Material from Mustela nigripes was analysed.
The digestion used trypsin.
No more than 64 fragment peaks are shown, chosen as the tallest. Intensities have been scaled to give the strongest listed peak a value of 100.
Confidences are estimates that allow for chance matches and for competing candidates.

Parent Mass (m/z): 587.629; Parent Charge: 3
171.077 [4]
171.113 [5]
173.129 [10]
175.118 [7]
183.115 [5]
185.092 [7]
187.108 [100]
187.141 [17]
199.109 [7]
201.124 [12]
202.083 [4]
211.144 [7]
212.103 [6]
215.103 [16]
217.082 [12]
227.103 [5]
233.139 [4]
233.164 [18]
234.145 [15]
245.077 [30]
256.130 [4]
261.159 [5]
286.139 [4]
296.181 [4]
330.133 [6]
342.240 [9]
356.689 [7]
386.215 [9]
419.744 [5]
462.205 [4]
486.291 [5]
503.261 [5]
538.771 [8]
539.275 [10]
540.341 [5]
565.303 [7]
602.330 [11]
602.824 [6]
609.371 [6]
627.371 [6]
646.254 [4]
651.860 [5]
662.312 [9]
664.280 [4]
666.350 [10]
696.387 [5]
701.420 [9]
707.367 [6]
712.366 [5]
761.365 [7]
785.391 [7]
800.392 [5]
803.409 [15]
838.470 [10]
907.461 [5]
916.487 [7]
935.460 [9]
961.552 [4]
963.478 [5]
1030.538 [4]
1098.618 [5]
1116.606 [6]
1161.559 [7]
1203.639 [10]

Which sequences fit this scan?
{"DVDEVSSLLHTSIMSK": "very strong, 99%"}

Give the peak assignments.
y(2) 234.145, y(5) 565.303, y(6) 666.350, y(7) 803.409, y(8) 916.487, y(10) 1116.606, y(11) 1203.639, y(11)++ 602.330, y(12)++ 651.860, b(2) 215.103, b(3) 330.133, y(7)-H2O 785.391, y(13)-H2O++ 707.367, a(2) 187.108, internal SL-CO 173.129, internal SL-H2O 183.115, internal SL 201.124, internal DE-CO 217.082, internal DE 245.077